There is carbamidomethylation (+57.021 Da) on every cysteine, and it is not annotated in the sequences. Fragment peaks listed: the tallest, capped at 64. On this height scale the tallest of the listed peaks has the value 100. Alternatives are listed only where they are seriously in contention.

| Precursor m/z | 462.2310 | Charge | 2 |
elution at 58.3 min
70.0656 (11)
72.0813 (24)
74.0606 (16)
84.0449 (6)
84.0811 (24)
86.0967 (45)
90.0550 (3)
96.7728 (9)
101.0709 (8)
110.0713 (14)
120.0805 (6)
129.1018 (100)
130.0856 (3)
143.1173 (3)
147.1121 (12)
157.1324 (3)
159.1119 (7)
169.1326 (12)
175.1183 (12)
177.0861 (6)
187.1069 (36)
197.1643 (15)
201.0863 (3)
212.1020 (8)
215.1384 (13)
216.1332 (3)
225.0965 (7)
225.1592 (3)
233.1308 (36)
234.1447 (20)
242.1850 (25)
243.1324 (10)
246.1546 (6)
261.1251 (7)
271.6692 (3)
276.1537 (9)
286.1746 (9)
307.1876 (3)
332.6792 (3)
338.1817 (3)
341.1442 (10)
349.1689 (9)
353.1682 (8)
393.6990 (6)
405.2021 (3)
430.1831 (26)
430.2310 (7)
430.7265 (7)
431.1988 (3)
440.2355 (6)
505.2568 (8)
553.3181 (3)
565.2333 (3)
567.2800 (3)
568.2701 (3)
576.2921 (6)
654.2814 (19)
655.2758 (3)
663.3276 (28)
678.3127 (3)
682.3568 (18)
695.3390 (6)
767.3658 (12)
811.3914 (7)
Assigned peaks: 147.11 = y1 | 234.14 = y2 | 349.17 = y3 | 505.26 = y5 | 576.29 = y6 | 663.33 = y7 | 261.13 = b2 | 129.10 = y1-H2O | 130.09 = y1-NH3 | 216.13 = y2-H2O | 430.23 = y4-H2O | 233.13 = a2 | 72.08 = imm V | 84.08 = imm K-NH3 | 86.10 = imm L/I
First choice: M[+15.9949]ISAGVDSK
Confidence: fairly high
Calculated mass: 922.4430 Da; Mass error: +4.8 ppm; Matched intensity: 44%; Bond coverage: 6 of 8; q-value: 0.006; Precursor neutral mass: 922.447 Da; Order not fixed by the main ion series: M1-I2, G5-V6

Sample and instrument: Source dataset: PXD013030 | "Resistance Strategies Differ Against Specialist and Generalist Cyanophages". Sample details: organism: Synechococcus; treatment: cyanophage infection. Proteins were digested with trypsin. Spectra were recorded on Q Exactive using HCD fragmentation.